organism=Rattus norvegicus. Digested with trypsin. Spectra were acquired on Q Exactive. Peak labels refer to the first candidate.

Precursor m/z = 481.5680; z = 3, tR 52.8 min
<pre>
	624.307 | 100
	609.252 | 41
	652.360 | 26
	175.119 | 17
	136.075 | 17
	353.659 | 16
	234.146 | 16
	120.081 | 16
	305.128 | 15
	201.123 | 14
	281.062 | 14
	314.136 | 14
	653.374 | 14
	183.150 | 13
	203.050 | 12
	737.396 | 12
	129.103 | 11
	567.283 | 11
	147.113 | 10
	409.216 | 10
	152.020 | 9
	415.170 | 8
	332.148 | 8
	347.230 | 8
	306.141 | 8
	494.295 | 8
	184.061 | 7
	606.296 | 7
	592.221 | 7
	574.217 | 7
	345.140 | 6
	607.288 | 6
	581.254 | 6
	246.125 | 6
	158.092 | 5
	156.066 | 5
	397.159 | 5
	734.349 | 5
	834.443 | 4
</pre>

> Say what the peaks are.
175.119 = y1, 409.216 = y3, 567.283 = y5, 624.307 = y6, 737.396 = y7, 834.443 = y8, 332.148 = b3, 609.252 = b5, 305.128 = b5++, 353.659 = b6++, 158.092 = y1-NH3, 606.296 = y6-H2O, 607.288 = y6-NH3, 314.136 = b3-H2O, 592.221 = b5-NH3, 345.140 = b6-NH3++, 581.254 = a5, 306.141 = int(ASF), 415.170 = int(HYN), 120.081 = F immonium, 136.075 = Y immonium

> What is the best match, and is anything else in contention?
GHHYNPLGSASFR
Estimated probability: 99%